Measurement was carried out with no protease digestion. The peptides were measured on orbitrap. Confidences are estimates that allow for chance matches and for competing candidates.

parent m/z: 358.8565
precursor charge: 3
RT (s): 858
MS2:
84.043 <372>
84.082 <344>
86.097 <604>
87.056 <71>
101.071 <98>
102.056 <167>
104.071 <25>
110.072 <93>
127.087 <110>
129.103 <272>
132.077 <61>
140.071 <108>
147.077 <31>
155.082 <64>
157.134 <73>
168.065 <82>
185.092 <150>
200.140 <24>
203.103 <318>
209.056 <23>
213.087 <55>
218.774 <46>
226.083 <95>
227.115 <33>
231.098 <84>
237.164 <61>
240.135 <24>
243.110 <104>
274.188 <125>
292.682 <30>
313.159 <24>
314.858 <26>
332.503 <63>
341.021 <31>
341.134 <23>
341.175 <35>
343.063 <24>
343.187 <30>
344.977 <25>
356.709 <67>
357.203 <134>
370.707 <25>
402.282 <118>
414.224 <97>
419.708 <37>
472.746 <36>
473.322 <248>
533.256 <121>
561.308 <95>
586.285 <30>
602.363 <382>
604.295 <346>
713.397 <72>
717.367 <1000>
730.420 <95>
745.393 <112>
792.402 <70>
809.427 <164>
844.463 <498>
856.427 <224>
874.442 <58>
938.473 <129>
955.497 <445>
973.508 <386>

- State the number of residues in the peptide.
  9 amino acid residues.

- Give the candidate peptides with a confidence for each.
  TENQEAKRV
Certainty: 99%

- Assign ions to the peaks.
  - y2 +RV, 274.188
- y3 +K, 402.282
- y4 +A, 473.322
- y4++, 237.164
- y5 +E, 602.363
- y6 +Q, 730.420
- y7 +N, 844.463
- y8 +E, 973.508
- b2 +TE, 231.098
- y5-H2O++, 292.682
- y6-NH3, 713.397
- y6-H2O++, 356.709
- y6-NH3++, 357.203
- y7-NH3++, 414.224
- y8-H2O, 955.497
- b2-H2O, 213.087
- a2, 203.103
- immonium E-H2O, 84.043
- immonium K-NH3, 84.082
- immonium N, 87.056
- immonium Q, 101.071
- immonium E, 102.056

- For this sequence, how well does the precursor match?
  Calc. m/z 358.8561, error +1.1 ppm.

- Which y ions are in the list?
  y2, y3, y4, y5, y6, y7 and y8.

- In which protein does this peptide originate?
  Golgi-specific brefeldin A-resistance guanine nucleotide exchange factor 1 (GBF1, Q92538), residues 1099 to 1107.

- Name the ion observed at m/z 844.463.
  You are looking at y7 at m/z 844.463, which corresponds to the last 7 residues (NQEAKRV), charge 1+.